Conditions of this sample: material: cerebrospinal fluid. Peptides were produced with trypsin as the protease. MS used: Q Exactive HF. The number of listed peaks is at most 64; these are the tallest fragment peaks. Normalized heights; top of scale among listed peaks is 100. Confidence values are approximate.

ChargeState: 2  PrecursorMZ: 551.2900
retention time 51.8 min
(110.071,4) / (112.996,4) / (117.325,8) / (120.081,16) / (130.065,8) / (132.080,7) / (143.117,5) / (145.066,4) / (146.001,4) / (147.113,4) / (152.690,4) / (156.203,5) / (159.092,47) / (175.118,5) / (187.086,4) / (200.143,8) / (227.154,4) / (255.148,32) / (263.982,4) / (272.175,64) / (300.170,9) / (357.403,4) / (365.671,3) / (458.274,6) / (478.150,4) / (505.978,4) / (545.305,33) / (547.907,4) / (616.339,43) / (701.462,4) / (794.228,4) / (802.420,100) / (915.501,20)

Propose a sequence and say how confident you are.
WLWASVSPR, probability 0.99

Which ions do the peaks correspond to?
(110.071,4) [none] / (112.996,4) [none] / (117.325,8) [none] / (120.081,16) [none] / (130.065,8) [none] / (132.080,7) [none] / (143.117,5) [none] / (145.066,4) [none] / (146.001,4) [none] / (147.113,4) [none] / (152.690,4) [none] / (156.203,5) [none] / (159.092,47) [Imm-W] / (175.118,5) [y1] / (187.086,4) [none] / (200.143,8) [none] / (227.154,4) [none] / (255.148,32) [y2-NH3] / (263.982,4) [none] / (272.175,64) [y2] / (300.170,9) [b2] / (357.403,4) [none] / (365.671,3) [none] / (458.274,6) [y4] / (478.150,4) [none] / (505.978,4) [none] / (545.305,33) [y5] / (547.907,4) [none] / (616.339,43) [y6] / (701.462,4) [none] / (794.228,4) [none] / (802.420,100) [y7] / (915.501,20) [y8]

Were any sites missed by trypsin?
None present.

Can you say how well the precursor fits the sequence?
Calc. m/z 551.2956, error -10.2 ppm.

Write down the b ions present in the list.
b2.